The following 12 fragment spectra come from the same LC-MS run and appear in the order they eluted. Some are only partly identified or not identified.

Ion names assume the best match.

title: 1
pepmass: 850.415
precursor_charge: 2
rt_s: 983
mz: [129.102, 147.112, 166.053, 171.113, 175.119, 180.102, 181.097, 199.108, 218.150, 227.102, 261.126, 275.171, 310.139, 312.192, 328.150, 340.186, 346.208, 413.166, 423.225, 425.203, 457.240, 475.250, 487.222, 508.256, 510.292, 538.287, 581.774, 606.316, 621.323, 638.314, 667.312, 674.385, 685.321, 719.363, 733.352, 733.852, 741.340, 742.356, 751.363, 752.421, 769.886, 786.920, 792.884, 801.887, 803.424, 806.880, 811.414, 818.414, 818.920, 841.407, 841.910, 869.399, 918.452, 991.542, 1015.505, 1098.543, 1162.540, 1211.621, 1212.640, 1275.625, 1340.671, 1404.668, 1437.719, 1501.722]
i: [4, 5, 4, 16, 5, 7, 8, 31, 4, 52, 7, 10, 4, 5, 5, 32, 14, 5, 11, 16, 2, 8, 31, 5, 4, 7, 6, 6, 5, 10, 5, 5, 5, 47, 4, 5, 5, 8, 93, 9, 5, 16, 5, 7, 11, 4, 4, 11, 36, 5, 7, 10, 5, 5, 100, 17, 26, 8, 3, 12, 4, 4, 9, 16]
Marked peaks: y1 at 147.112; y2 at 218.150; y3 at 275.171; y4 at 346.208; y5 at 475.250; y7 at 674.385; y8 at 803.424; y9 at 918.452; y10 at 1015.505; y10++ at 508.256; y11 at 1162.540; y11++ at 581.774; y12 at 1275.625; y12++ at 638.314; y13 at 1404.668; y14 at 1501.722; y14++ at 751.363; y15++ at 801.887; b2 at 199.108; b4 at 425.203; b5 at 538.287; b6 at 685.321; y1-H2O at 129.102; y5-H2O at 457.240; y11-CH4SO at 1098.543; y12-CH4SO at 1211.621; y12-CH4SO++ at 606.316; y13-CH4SO at 1340.671; y14-CH4SO at 1437.719; y14-CH4SO++ at 719.363; y14-H2O++ at 742.356; y15-CH4SO++ at 769.886; y15-H2O++ at 792.884; b2-H2O at 181.097; b6-CH4SO at 621.323; b6-H2O at 667.312; a2 at 171.113; a5 at 510.292; p-CH4SO++ at 818.414; p-H2O++ at 841.407; int. PE at 227.102; int. IM[Oxidation] at 261.126; int. TPE-H2O at 310.139; int. TPE at 328.150; int. PEI at 340.186; int. PDEA at 413.166; int. PEIM[Oxidation] at 487.222; p-H2O++ iso1 at 841.910
Best match: PTPEIM[Oxidation]PDEAKEAGAK (confidence 0.99)
Elemental formula: C72H118N18O27S
From protein: Malic protein NAD-binding protein (Cthe_0344, A3DCA3)

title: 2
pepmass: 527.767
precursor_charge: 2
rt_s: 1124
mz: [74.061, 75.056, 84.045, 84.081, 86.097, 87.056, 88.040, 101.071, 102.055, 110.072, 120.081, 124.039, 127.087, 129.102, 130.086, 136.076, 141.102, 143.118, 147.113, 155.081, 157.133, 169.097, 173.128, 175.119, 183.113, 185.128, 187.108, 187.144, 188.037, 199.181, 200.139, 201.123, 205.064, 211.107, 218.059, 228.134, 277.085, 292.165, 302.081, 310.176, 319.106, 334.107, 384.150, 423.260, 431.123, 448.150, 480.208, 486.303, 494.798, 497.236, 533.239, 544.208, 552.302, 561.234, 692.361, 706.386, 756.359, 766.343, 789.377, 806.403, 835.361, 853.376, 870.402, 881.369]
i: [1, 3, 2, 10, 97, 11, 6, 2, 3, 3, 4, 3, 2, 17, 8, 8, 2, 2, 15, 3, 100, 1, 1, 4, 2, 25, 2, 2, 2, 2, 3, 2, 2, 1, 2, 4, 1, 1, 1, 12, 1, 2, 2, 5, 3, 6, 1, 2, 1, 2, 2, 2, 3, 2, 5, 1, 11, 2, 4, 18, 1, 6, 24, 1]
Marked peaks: y1 at 147.113; y2 at 310.176; y3 at 423.260; y4 at 552.302; y6 at 756.359; y7 at 870.402; b2 at 185.128; y1-H2O at 129.102; y1-NH3 at 130.086; y2-H2O at 292.165; y6-CH4SO at 692.361; y7-CH4SO at 806.403; y7-NH3 at 853.376; a2 at 157.133; int. LN-CO at 200.139; int. GM[Oxidation] at 205.064; int. LN at 228.134; int. M[Oxidation]Q[Deamidated] at 277.085; int. NGM[Oxidation] at 319.106; int. GM[Oxidation]Q[Deamidated] at 334.107; int. NGM[Oxidation]Q[Deamidated] at 448.150; Imm-K-NH3 at 84.081; Imm-L/I at 86.097; Imm-N at 87.056; Imm-Y at 136.076
Best match: ALNGM[Oxidation]Q[Deamidated]IYK (confidence 0.99)
Elemental formula: C46H75N11O15S
From protein: Corrinoid/iron-sulfur protein large subunit (acsC, F4LVQ0)

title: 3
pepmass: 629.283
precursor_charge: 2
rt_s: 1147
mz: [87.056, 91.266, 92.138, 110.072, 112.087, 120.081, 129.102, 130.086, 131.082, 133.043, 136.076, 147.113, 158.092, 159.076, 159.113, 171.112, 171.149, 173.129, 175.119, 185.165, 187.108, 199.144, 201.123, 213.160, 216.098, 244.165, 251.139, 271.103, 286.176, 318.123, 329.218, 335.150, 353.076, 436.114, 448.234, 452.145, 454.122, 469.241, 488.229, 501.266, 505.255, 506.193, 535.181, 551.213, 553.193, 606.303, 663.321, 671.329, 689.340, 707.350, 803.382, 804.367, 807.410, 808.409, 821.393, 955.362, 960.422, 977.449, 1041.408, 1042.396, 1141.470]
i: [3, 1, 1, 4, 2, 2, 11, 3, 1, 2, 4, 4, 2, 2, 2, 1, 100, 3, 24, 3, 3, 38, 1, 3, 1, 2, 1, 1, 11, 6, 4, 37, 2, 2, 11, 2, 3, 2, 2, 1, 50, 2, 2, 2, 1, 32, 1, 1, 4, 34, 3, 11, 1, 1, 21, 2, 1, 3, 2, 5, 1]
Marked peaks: y1 at 175.119; y2 at 335.150; y3 at 448.234; y4 at 505.255; y5 at 606.303; y6 at 707.350; y7 at 821.393; b2 at 199.144; b3 at 286.176; b5 at 551.213; y1-NH3 at 158.092; y2-NH3 at 318.123; y4-NH3 at 488.229; y6-H2O at 689.340; y7-H2O at 803.382; y7-NH3 at 804.367; y8-NH3 at 955.362; y9-H2O at 1041.408; y9-NH3 at 1042.396; y10-NH3 at 1141.470; a2 at 171.149; int. TG-CO at 131.082; int. TG at 159.076; int. VS-CO at 159.113; int. GL at 171.112; int. VS at 187.108; int. NT at 216.098; int. SC[Trioxidation]N at 353.076; int. VSC[Trioxidation]N at 452.145; int. SC[Trioxidation]NT at 454.122; Imm-N at 87.056; Imm-R-NH3 at 112.087; Imm-C(cam) at 133.043
Best match: VVSC[Trioxidation]NTTGLC[Carbamidomethyl]R (confidence 0.90)
Elemental formula: C47H84N16O20S2
From protein: Glyceraldehyde-3-phosphate dehydrogenase (gap, O27090)

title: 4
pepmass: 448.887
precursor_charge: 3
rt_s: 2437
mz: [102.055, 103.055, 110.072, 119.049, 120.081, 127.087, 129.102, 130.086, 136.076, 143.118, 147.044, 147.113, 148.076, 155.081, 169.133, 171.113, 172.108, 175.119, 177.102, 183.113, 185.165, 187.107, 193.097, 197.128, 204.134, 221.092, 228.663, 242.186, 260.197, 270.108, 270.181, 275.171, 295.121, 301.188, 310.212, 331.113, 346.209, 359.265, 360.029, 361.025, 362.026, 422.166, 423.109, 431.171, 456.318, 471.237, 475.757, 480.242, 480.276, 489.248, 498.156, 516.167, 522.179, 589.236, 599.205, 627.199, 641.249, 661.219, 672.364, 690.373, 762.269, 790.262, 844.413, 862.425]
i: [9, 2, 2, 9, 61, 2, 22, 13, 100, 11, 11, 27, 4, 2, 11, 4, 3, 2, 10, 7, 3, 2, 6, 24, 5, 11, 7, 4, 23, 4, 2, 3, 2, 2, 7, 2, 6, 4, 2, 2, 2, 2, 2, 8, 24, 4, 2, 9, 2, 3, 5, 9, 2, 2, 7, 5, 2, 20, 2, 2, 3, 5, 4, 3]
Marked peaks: y1 at 147.113; y2 at 260.197; y3 at 359.265; y4 at 456.318; y4++ at 228.663; y9++ at 489.248; b2 at 221.092; b6 at 661.219; b7 at 790.262; y1-H2O at 129.102; y1-NH3 at 130.086; y2-H2O at 242.186; y8-H2O at 862.425; y9-H2O++ at 480.242; a2 at 193.097; a7 at 762.269; int. PG-CO at 127.087; int. PG at 155.081; int. VP-CO at 169.133; int. VP at 197.128; int. PVI at 310.212; int. PGD[Cation:Al]E at 423.109; int. PGD[Cation:Al]EV at 522.179; Imm-E at 102.055; Imm-F at 120.081; Imm-Y at 136.076
Best match: YGFPGDEVPVIK with an aluminium ion in place of three protons (+23.958 Da) (unlocalised) (confidence 0.90)
From protein: Elongation factor Tu (tuf, B5Y989)

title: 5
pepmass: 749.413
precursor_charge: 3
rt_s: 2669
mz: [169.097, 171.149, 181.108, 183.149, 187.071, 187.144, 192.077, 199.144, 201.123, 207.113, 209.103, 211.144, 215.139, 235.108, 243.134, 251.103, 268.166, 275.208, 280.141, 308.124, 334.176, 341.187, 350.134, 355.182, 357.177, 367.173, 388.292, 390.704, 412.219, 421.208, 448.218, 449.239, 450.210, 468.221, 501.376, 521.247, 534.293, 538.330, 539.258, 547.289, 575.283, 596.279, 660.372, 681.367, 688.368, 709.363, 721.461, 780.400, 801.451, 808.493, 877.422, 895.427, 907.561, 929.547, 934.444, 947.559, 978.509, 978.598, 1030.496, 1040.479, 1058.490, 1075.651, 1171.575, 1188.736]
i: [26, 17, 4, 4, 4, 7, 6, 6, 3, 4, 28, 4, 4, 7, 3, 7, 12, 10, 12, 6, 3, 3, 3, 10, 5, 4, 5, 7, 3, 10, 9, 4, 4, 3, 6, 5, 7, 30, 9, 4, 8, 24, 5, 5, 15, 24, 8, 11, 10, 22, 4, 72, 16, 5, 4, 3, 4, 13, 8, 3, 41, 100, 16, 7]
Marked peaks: nothing assigned
Best match: unassigned

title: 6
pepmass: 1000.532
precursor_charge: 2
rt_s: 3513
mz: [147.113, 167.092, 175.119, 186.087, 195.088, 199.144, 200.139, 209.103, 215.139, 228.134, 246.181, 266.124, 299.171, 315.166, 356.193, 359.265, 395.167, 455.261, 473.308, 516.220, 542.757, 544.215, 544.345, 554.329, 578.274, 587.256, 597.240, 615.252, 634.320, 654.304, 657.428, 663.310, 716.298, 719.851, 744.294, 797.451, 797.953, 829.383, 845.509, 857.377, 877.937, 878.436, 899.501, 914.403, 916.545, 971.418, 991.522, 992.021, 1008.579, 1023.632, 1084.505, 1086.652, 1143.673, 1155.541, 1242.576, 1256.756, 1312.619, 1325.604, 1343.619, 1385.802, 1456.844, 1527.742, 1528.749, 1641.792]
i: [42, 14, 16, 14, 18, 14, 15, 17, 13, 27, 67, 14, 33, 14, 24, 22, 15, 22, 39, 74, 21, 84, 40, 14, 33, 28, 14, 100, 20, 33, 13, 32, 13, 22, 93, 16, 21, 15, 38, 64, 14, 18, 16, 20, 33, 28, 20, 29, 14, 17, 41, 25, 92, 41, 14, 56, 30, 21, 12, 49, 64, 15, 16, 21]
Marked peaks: y1 at 147.113; y2 at 246.181; y3 at 359.265; y4 at 473.308; y5 at 544.345; y6 at 657.428; y8 at 845.509; y9 at 916.545; y11 at 1086.652; y12 at 1143.673; y13 at 1256.756; y14 at 1385.802; y15 at 1456.844; y16++ at 797.451; y18++ at 899.501; b5 at 544.215; b6 at 615.252; b7 at 744.294; b8 at 857.377; b9 at 914.403; b10 at 971.418; b11 at 1084.505; b11++ at 542.757; b12 at 1155.541; b12++ at 578.274; b13 at 1242.576; b14 at 1343.619; b16 at 1527.742; b17 at 1641.792; b18++ at 877.937; b6-H2O at 597.240; b14-H2O at 1325.604; b14-H2O++ at 663.310; b15-H2O++ at 719.851; a5 at 516.220; a6 at 587.256; a7 at 716.298; a8 at 829.383; p-H2O++ at 991.522; p-NH3++ at 992.021; int. GH-CO at 167.092; int. AN at 186.087; int. GH at 195.088; int. NI-CO at 200.139; int. HA at 209.103; int. TL at 215.139; int. NI at 228.134; int. GHA at 266.124; int. LAN at 299.171; int. GHAQ[Deamidated] at 395.167; y16++ iso1 at 797.953; b18++ iso1 at 878.436; b16 iso1 at 1528.749
Best match: DSFGHAQ[Deamidated]LGGLASTLANIVK (confidence 0.99)
Elemental formula: C88H142N24O29
From protein: Pyrophosphate--fructose 6-phosphate 1-phosphotransferase (pfp, A3DCA6)

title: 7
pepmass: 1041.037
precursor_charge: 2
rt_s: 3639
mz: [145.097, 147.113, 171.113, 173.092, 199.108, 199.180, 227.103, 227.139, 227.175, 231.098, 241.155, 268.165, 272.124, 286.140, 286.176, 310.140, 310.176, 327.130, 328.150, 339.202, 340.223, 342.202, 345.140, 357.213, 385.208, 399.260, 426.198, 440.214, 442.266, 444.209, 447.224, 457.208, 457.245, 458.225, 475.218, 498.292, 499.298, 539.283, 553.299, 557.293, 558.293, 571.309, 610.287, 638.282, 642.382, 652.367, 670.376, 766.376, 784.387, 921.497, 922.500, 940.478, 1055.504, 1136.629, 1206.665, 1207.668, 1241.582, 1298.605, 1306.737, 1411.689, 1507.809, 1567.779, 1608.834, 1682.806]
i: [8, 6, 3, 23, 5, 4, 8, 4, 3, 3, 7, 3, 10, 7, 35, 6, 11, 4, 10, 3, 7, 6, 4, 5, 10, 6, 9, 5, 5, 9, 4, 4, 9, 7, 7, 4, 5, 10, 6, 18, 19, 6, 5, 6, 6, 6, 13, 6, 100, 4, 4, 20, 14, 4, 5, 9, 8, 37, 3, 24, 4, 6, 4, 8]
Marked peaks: y1 at 147.113; y2 at 310.176; y3 at 457.245; y4 at 558.293; y6 at 784.387; y8 at 940.478; y9 at 1055.504; y10 at 1241.582; y11 at 1298.605; y12 at 1411.689; y14 at 1567.779; y15 at 1682.806; b2 at 173.092; b3 at 286.176; b4 at 399.260; b6 at 571.309; b7 at 670.376; y3-NH3 at 440.214; y6-H2O at 766.376; b3-H2O at 268.165; b6-H2O at 553.299; b7-H2O at 652.367; a2 at 145.097; a7 at 642.382; int. IG at 171.113; int. PE-CO at 199.108; int. II-CO at 199.180; int. PE at 227.103; int. II at 227.175; int. ET at 231.098; int. DGV at 272.124; int. IDG at 286.140; int. PET-H2O at 310.140; int. PET at 328.150; int. IID at 342.202; int. IDGV at 385.208; int. PETF at 475.218; int. PETFY at 638.282
Best match: TAIIDGVIGWDGVPETFYK (confidence 0.75)

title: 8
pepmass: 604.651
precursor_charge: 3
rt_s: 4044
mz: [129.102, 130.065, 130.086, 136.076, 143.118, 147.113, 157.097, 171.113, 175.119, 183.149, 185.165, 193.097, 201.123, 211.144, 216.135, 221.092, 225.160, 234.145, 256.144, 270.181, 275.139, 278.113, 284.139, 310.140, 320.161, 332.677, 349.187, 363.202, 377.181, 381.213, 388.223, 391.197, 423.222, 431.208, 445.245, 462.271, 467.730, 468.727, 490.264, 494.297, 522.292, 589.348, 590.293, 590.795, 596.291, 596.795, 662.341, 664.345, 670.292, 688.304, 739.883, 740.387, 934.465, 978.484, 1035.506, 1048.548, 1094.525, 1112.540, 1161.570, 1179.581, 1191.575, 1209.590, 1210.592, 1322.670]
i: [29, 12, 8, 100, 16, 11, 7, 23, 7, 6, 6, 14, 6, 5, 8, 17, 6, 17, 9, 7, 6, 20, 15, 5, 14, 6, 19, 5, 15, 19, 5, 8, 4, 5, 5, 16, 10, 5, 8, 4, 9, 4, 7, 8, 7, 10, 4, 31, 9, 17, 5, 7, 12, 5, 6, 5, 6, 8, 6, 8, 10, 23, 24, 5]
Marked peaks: y1 at 147.113; y2 at 234.145; y3 at 381.213; y5 at 664.345; y5++ at 332.677; y9 at 1112.540; y10 at 1209.590; y11 at 1322.670; y13++ at 739.883; b2 at 171.113; b4 at 391.197; b5 at 490.264; y1-H2O at 129.102; y1-NH3 at 130.086; y2-H2O at 216.135; y3-H2O at 363.202; y9-H2O at 1094.525; y10-H2O at 1191.575; y10-H2O++ at 596.291; a2 at 143.118; a5 at 462.271; int. GV at 157.097; int. LP-CO at 183.149; int. GY-CO at 193.097; int. LP at 211.144; int. GY at 221.092; int. PW-CO at 256.144; int. GVL at 270.181; int. GYG at 278.113; int. PW at 284.139; int. YGV at 320.161; int. GYGV at 377.181; int. PWF at 431.208; Imm-Y at 136.076; y10-H2O++ iso1 at 596.795; y13++ iso1 at 740.387; y10 iso1 at 1210.592
Best match: LGYGVLPPDLVPWFSK with an aluminium ion in place of three protons (+23.958 Da) (unlocalised) (confidence 0.90)
From protein: Aminotransferase (COPRO5265_1194, B5Y9Q5)

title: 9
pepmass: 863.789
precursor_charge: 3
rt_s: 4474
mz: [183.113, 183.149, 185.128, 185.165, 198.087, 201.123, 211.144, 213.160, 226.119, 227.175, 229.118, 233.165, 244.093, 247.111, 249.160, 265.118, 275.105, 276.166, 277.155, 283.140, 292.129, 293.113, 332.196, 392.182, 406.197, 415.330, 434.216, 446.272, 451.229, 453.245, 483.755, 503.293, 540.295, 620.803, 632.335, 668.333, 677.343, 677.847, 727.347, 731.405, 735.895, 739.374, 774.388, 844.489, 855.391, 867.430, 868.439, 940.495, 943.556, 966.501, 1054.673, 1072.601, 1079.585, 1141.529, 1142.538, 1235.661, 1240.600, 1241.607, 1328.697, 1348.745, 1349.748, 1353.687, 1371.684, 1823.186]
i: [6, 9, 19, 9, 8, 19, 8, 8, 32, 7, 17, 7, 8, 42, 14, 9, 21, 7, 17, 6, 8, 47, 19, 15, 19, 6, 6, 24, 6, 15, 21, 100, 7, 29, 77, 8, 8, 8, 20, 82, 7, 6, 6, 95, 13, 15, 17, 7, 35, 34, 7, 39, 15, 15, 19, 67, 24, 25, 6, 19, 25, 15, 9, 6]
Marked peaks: y2 at 276.166; y4 at 446.272; y5 at 503.293; y6 at 632.335; y7 at 731.405; y8 at 844.489; y9 at 943.556; y10 at 1072.601; y11 at 1235.661; y12 at 1348.745; b7 at 727.347; b11 at 1141.529; b12 at 1240.600; b13 at 1353.687; int. LS-H2O at 183.113; int. LP-CO at 183.149; int. VI-CO at 185.165; int. LS at 201.123; int. LP at 211.144; int. VI at 213.160; int. EV at 229.118; int. Q[Deamidated]GG at 244.093; int. IY-CO at 249.160; int. YE-CO at 265.118; int. IY at 277.155; int. YE at 293.113; int. YEV at 392.182; int. IYE at 406.197; b11 iso1 at 1142.538; b12 iso1 at 1241.607; y12 iso1 at 1349.748
Best match: C[Carbamidomethyl]LPQ[Deamidated]GGLSQAQVIYEVIVEGGITR with an M+1 precursor (confidence 0.85)
Elemental formula: C113H186N30O37S
From protein: DUF3048 domain-containing protein (Cthe_0155, A3DBR7)

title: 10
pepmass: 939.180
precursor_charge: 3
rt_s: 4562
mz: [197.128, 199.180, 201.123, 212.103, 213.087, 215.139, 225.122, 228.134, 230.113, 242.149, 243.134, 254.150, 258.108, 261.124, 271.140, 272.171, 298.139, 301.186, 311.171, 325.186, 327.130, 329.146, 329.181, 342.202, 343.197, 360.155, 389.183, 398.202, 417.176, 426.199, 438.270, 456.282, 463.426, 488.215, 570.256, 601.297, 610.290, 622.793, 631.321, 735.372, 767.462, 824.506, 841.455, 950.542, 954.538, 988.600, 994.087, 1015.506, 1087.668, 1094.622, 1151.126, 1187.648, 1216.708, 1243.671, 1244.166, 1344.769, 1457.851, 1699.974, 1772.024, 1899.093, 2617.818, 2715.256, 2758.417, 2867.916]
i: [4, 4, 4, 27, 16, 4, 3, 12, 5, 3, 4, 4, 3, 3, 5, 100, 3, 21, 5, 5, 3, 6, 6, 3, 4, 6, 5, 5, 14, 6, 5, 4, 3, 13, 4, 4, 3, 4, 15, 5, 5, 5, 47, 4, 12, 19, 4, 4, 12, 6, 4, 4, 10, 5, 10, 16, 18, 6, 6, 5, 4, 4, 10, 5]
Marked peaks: y9 at 988.600; y10 at 1087.668; y11 at 1216.708; y12 at 1344.769; y13 at 1457.851; y15 at 1699.974; y21++ at 1151.126; y23++ at 1243.671; b3 at 230.113; b4 at 329.181; b3-H2O at 212.103; b4-H2O at 311.171; b5-NH3 at 426.199; a4 at 301.186; int. GVN at 271.140; int. QAE at 329.146; y23++ iso1 at 1244.166
Best match: ATGVNADTSVQAELLQEVSSLLAELKK with an M+1 precursor (confidence 0.90)
Elemental formula: C121H208N32O44
From protein: Glutamine synthetase catalytic region (Cthe_0863, A3DDR8)

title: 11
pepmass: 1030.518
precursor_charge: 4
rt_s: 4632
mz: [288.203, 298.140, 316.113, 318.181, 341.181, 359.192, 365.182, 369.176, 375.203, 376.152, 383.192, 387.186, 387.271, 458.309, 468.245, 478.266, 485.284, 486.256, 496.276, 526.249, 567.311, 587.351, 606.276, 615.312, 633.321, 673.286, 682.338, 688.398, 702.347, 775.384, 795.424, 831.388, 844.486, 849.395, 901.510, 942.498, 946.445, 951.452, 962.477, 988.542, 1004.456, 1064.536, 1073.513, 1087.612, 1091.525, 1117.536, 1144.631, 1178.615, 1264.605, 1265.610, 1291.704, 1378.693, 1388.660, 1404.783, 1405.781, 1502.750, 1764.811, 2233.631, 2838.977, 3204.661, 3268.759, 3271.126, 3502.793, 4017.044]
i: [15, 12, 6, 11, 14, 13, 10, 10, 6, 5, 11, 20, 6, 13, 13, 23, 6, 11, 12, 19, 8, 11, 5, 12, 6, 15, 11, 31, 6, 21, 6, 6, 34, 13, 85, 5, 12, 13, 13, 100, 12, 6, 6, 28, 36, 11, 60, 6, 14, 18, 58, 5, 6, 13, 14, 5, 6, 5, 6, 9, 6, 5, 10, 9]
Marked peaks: y2 at 288.203; y3 at 387.271; y4 at 458.309; y5 at 587.351; y6 at 688.398; y8 at 844.486; y9 at 901.510; y10 at 988.542; y11 at 1087.612; y12 at 1144.631; y13 at 1291.704; y14 at 1404.783; b4 at 387.186; b5 at 486.256; b6 at 633.321; b8 at 849.395; b9 at 962.477; b10 at 1091.525; b13 at 1388.660; b4-H2O at 369.176; b5-H2O at 468.245; b6-H2O at 615.312; b7-H2O at 702.347; b8-H2O at 831.388; b10-H2O at 1073.513; a4 at 359.192; int. PEA at 298.140; int. IFG at 318.181; int. IDM[Oxidation] at 376.152; int. PEAID at 526.249; int. PEAIDM[Oxidation] at 673.286; y14 iso1 at 1405.781
Best match: ESGIVFSELEPEAIDM[Oxidation]PFGTYTGAGVIFGVSGGVTEAVLR with an M+1 precursor (confidence 0.85)
Elemental formula: C185H285N43O61S
From protein: Hydrogenase, Fe-only (Cthe_0430, A3DCI9)

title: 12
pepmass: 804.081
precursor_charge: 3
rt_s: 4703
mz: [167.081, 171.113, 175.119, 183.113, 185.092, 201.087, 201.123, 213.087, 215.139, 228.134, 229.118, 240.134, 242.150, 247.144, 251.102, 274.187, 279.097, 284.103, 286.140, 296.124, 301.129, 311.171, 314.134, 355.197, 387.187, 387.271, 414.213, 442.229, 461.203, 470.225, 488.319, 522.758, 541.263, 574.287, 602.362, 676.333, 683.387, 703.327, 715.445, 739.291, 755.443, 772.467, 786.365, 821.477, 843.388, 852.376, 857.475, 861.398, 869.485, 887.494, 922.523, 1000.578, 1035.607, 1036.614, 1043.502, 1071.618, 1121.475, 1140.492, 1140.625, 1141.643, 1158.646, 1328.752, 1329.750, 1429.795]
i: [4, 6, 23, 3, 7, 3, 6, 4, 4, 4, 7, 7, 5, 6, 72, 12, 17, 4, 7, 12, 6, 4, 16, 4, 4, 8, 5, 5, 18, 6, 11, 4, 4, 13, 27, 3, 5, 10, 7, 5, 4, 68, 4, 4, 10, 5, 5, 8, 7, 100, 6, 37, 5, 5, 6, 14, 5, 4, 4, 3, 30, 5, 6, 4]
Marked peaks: y1 at 175.119; y2 at 274.187; y3 at 387.271; y4 at 488.319; y5 at 602.362; y6 at 715.445; y7 at 772.467; y8 at 887.494; y9 at 1000.578; y10 at 1071.618; y11 at 1158.646; y13 at 1328.752; y14 at 1429.795; b2 at 279.097; b6 at 739.291; b7 at 852.376; y7-NH3 at 755.443; y8-H2O at 869.485; b10-NH3 at 1121.475; a2 at 251.102; int. PS-H2O at 167.081; int. GI at 171.113; int. IS-H2O at 183.113; int. PS at 185.092; int. IS at 201.123; int. TL at 215.139; int. LN at 228.134; int. ID at 229.118; int. IQ at 242.150; int. IDG at 286.140; int. PSE-H2O at 296.124; int. PSE at 314.134; int. SAID at 387.187; int. PSEF at 461.203; int. PSEFI at 574.287; y13 iso1 at 1329.750
Best match: N[Deamidated]YPSEFIQTGISAIDGLNTLVR with an M+1 precursor (confidence 0.55); N[Deamidated]YPSEFIQ[Deamidated]TGISAIDGLNTLVR (confidence 0.30)
From protein: V-type ATP synthase beta chain (atpB, A3DHP1)

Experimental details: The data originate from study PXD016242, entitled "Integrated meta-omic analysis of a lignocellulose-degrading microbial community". The sample: organism: SEM1b microbial consortium (Ruminiclostridium thermocellum, Coprothermobacter proteolyticus, Methanothermobacter thermautotrophicus and others); material: cells from culture; medium: spruce cellulose medium; time: 23 h. The sample was digested using trypsin. Instrument: Q Exactive (fragmentation by HCD).